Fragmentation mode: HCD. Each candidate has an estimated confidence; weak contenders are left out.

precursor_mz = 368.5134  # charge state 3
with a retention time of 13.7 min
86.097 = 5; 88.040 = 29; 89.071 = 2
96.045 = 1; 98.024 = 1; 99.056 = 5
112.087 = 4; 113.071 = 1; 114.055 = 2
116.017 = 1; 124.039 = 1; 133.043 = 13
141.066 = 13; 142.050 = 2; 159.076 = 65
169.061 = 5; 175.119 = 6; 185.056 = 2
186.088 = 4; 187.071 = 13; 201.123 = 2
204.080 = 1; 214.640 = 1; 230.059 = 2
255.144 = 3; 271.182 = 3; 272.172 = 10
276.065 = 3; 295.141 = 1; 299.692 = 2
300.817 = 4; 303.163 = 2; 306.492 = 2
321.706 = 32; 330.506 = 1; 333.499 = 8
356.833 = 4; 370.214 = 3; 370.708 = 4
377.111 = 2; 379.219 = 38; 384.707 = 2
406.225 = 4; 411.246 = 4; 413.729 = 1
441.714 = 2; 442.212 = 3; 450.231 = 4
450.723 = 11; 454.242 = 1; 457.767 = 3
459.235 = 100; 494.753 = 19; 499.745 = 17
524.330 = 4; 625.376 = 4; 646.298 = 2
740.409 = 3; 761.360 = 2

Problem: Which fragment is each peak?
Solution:
86.10: immonium L/I
88.04: a_1
112.09: immonium R-NH3
133.04: immonium C(cam)
159.08: a_2
169.06: b_2-H2O
175.12: y_1
187.07: b_2
214.64: y_3++
255.14: y_2-NH3
271.18: y_4++
272.17: y_2
276.07: int C[Carbamidomethyl]D
306.49: y_7+++
321.71: y_5++
370.21: y_6-H2O++
370.71: y_6-NH3++
377.11: int C[Carbamidomethyl]DT
379.22: y_6++
411.25: y_3-NH3
450.23: y_7-H2O++
450.72: y_7-NH3++
459.24: y_7++
494.75: y_8++
524.33: y_4-NH3
625.38: y_5-NH3
740.41: y_6-NH3

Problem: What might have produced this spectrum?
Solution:
- DAC[Carbamidomethyl]DTLRPR | 99%